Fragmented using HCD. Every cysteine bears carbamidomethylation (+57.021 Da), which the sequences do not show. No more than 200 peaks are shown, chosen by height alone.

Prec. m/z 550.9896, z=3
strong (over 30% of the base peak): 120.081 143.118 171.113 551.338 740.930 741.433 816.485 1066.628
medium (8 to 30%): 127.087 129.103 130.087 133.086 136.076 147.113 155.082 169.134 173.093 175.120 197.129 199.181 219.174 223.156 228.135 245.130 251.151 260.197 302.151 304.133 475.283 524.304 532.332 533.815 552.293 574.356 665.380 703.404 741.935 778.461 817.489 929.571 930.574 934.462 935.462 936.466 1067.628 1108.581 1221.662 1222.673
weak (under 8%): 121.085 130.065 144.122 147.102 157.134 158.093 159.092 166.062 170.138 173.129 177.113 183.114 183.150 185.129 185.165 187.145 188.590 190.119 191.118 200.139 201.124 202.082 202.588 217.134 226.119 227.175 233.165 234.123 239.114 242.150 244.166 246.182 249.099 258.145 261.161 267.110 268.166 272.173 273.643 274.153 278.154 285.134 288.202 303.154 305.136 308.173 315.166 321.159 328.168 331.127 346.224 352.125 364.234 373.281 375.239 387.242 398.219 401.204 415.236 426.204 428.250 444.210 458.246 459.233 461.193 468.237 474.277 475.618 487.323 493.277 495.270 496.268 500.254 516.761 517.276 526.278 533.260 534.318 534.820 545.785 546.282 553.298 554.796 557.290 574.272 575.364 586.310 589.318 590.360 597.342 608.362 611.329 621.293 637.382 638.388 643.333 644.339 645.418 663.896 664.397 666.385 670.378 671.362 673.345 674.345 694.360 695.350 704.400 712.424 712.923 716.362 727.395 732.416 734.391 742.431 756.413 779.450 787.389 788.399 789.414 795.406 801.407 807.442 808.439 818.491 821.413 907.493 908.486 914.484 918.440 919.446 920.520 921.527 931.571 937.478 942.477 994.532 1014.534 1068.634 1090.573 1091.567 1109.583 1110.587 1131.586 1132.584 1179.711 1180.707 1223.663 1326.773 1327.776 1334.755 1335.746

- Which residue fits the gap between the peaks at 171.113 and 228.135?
  A residue mass of 57.021, that of glycine (G), matches the observed gap of 57.022.

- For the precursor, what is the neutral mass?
  Applying (m/z − 1.00728) × 3 yields 1649.947 Da.

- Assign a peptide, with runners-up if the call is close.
  - AVGPFLHILESNLLK [firm, 99%]

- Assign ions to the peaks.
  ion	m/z
F immonium	120.081
F immonium M+1	121.085
int GP-CO	127.087
y1-H2O	129.103
y1-NH3	130.087
a2	143.118
a2 M+1	144.122
y1	147.113
int GP	155.082
b2	171.113
y3^2	187.145
int IL-CO	199.181
a3	200.139
int SN	202.082
int PF-CO	217.134
int LH-CO	223.156
int IL	227.175
b3	228.135
int FL-CO	233.165
y4^2	244.166
int PF	245.130
int LH	251.151
y2	260.197
int FL	261.161
int GPF	302.151
int GPF M+1	303.154
int SNL	315.166
int ESN	331.127
int LHI	364.234
y3	373.281
int FLH	398.219
int GPFL	415.236
int SNLL	428.250
int LESN	444.210
y12^3	475.283
y12^3 M+1	475.618
y4	487.323
int HILE	493.277
int PFLH	495.270
y9^2	533.815
y9^2 M+1	534.318
y9^2 M+2	534.820
y5	574.356
y5 M+1	575.364
y10^2	590.360
y11^2	663.896
y11^2 M+1	664.397
y6	703.404
y12^2	712.424
y12^2 M+1	712.923
y13-NH3^2	732.416
y13^2	740.930
y13^2 M+1	741.433
y13^2 M+2	741.935
y13^2 M+3	742.431
y7	816.485
y7 M+1	817.489
y7 M+2	818.491
y8	929.571
y8 M+1	930.574
y8 M+2	931.571
y9	1066.628
y9 M+1	1067.628
y9 M+2	1068.634
y10	1179.711
y10 M+1	1180.707
y11	1326.773
y11 M+1	1327.776